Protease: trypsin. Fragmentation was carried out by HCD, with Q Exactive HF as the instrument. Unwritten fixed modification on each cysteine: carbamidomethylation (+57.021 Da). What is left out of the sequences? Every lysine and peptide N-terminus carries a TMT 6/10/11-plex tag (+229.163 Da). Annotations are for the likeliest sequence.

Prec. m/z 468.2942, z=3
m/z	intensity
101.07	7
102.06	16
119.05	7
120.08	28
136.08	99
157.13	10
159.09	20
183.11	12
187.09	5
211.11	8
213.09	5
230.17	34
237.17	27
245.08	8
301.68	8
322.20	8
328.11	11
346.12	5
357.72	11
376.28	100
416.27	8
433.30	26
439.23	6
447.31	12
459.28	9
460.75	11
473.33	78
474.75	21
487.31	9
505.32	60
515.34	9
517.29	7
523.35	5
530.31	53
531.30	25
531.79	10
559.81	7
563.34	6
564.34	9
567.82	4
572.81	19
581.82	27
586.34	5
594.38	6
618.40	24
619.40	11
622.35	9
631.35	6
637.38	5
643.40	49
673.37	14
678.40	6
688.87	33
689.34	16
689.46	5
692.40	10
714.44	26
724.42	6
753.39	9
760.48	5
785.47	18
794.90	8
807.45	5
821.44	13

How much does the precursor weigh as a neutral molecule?
First m/z − 1.00728, then × 3: 1401.861 Da.

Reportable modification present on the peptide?
No, none.

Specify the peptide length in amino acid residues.
Peptide length = 10 residues.

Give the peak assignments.
y1+ at 376.28 | y2+ at 505.32 | y3+ at 618.40 | y5+ at 760.48 | b3+ at 459.28 | b4+ at 530.31 | b5+ at 643.40 | b6+ at 714.44 | b7+ at 785.47 | y2-H2O+ at 487.31 | immonium E at 102.06 | whole tag at 230.17

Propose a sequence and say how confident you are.
1. ASAALAALEK (confident)

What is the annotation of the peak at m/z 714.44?
Peak at m/z 714.44, assigned b6+: the first 6 residues (ASAALA), charge 1+.

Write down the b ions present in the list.
b3, b4, b5, b6 and b7.

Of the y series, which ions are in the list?
y1, y2, y3 and y5.

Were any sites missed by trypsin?
Missed sites: 0.